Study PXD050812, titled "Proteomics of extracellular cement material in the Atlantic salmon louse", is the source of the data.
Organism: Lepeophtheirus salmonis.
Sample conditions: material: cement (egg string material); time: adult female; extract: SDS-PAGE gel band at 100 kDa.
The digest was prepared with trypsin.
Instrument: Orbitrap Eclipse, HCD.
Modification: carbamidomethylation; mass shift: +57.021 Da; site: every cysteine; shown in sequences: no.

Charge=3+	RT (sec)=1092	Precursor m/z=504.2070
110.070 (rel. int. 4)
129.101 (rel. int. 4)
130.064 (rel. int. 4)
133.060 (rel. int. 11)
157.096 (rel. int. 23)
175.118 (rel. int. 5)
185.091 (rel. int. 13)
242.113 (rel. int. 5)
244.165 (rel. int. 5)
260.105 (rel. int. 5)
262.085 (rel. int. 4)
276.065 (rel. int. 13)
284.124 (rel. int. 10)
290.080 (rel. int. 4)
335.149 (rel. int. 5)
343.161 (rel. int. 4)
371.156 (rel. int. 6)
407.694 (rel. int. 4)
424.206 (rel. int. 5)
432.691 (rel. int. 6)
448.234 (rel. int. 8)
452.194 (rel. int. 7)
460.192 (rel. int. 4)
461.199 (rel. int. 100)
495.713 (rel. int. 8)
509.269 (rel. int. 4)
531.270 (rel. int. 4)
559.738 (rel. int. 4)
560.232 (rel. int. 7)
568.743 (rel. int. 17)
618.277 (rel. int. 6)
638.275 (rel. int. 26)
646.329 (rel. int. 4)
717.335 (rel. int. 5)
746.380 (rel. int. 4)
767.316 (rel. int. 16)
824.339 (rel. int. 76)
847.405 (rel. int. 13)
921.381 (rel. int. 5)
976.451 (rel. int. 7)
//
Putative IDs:
1) DCVCEGSGHSQFK: 99%
Modifications: only the fixed ones; Error: +1.0 ppm; Matched intensity: 19%; Bond coverage: 6 of 12
What each peak is:
110.070,imm H
129.101,y_1-H2O
276.065,b_2
424.206,y_8²⁺
509.269,y_4
559.738,y_10-H2O²⁺
560.232,y_10-NH3²⁺
568.743,y_10²⁺
618.277,y_11²⁺
646.329,y_5
847.405,y_8
976.451,y_9